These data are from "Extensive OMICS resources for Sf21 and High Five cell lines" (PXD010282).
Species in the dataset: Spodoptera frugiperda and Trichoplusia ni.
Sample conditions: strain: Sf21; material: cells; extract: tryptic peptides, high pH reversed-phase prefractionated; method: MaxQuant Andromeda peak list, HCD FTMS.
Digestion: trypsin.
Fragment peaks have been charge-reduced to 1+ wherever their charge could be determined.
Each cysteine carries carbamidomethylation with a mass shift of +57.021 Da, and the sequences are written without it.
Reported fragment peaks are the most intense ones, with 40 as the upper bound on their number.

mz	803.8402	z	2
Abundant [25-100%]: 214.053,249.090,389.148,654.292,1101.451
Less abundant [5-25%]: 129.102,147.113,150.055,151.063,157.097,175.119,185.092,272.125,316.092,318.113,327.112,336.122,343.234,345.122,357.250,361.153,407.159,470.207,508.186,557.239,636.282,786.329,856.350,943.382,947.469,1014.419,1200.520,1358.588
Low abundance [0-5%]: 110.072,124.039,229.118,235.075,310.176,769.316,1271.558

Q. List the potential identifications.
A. TM(ox)SAVSASSDPSCYK (99%)

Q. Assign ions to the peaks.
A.
y1 +K: 147.11
y2 +Y: 310.18
y3 +C: 470.21
y4 +S: 557.24
y5 +P: 654.29
y6 +D: 769.32
y7 +S: 856.35
y8 +S: 943.38
y9 +A: 1014.42
y10 +S: 1101.45
y11 +V: 1200.52
y12 +A: 1271.56
y12++: 636.28
y13 +S: 1358.59
b2 +TM(ox): 249.09
b3 +S: 336.12
b4 +A: 407.16
y1-H2O: 129.10
b2-CH4SO: 185.09
b3-CH4SO: 272.13
b3-H2O: 318.11
b4-H2O: 389.15
M(ox)S internal: 235.08
PSC-H2O internal: 327.11
PSC internal: 345.12
PSCY internal: 508.19

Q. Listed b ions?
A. b2, b3 and b4.

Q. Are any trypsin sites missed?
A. Count: 0.